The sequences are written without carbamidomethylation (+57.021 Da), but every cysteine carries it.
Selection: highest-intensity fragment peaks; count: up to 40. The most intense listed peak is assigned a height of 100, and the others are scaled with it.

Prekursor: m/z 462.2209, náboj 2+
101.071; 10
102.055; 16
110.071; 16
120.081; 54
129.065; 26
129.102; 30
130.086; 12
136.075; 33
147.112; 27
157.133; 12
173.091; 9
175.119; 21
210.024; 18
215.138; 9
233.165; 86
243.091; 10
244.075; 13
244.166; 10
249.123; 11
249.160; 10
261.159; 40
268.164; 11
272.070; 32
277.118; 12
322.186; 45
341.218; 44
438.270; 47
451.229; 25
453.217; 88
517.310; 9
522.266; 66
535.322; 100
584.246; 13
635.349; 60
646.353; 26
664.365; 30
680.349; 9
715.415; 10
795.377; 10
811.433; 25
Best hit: QCLAEFR (0.99)
Modified residues: only the fixed ones; Formula: C39H62N12O12S; Monoisotopic mass: 922.4331 Da; Precursor error: -6.3 ppm; Explained intensity: 39%; Bonds covered: 6 of 6; Neutral mass: 922.427 Da; Stretches of unproven order: none
Fragment assignments: 101.071 = a1, 102.055 = E immonium, 120.081 = F immonium, 175.119 = y1, 272.070 = b2-NH3, 322.186 = y2, 451.229 = y3, 453.217 = parent-H2O^2, 522.266 = y4, 584.246 = b5-H2O, 635.349 = y5, 795.377 = y6
Another precursor seems to contribute: IFEPPPPK [z=2] - 147.112 = y1, 244.166 = y2, 261.159 = b2, 341.218 = y3, 438.270 = y4, 535.322 = y5, 664.365 = y6, 811.433 = y7

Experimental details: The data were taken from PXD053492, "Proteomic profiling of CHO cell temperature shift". organism=Cricetulus griseus. Experimental condition: strain: CHO-K1 (monoclonal antibody producing); material: cells; medium: SFM-II; treatment: temperature shift to 31 °C. For digestion, trypsin was used. Mass spectrometer Orbitrap Eclipse, fragmentation HCD.